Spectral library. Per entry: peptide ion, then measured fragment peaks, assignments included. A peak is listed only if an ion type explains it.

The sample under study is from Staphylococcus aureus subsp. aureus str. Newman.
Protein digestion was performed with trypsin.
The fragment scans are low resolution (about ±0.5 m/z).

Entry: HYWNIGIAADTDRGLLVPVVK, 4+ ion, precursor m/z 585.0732
358.0 / 5.05 b_5(2+)
386.4 / 16.04 b_6(2+)
442.9 / 15.88 b_7(2+)
478.5 / 37.74 b_8(2+)
485.5 / 12.59 y_14(3+)
513.9 / 9.86 b_9(2+)
523.2 / 10.55 y_15(3+)
541.7 / 10.20 y_5
601.3 / 15.92 b_4
654.7 / 10.21 y_6
656.7 / 36.35 y_12(2+)
692.1 / 70.02 y_13(2+)
714.6 / 9.77 b_5
727.7 / 100.00 y_14(2+)
771.4 / 29.96 b_6
784.3 / 19.38 y_15(2+)
786.2 / 12.74 b_14(2+)
812.6 / 36.69 y_16(2+)
824.6 / 5.32 y_8
842.7 / 6.74 b_15(2+)
884.6 / 10.99 b_7
899.0 / 5.86 b_16(2+)
Match confidence: 0.99